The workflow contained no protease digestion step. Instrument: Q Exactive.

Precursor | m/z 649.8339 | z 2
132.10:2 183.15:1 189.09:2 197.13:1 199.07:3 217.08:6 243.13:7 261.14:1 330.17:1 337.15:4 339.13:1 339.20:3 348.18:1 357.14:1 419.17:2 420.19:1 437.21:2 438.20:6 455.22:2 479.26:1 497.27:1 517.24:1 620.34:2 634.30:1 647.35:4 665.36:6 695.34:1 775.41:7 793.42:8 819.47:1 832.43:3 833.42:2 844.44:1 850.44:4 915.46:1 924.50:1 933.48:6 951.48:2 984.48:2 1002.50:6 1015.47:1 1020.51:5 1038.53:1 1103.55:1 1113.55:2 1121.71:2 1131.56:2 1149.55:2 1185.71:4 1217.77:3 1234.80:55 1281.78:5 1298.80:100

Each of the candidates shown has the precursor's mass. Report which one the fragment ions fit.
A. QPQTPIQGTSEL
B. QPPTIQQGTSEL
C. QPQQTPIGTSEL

Choice A, QPQTPIQGTSEL. Ion matches (b and y): 11 for A, 9 for B and 7 for C.

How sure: confident
Fragment assignments: y1+ (132.10); y2-H2O+ (243.13); y2+ (261.14); y3-H2O+ (330.17); b3-NH3+ (337.15); int(PIQ) (339.20); y3+ (348.18); b4-H2O+ (437.21); b4-NH3+ (438.20); b4+ (455.22); int(PIQGT) (497.27); y6+ (634.30); b6-H2O+ (647.35); b6+ (665.36); b7-H2O+ (775.41); b7+ (793.42); b8-H2O+ (832.43); b8-NH3+ (833.42); y8+ (844.44); b8+ (850.44); b9-H2O+ (933.48); b9+ (951.48); b10-H2O+ (1020.51); b10+ (1038.53); b11-H2O+ (1149.55)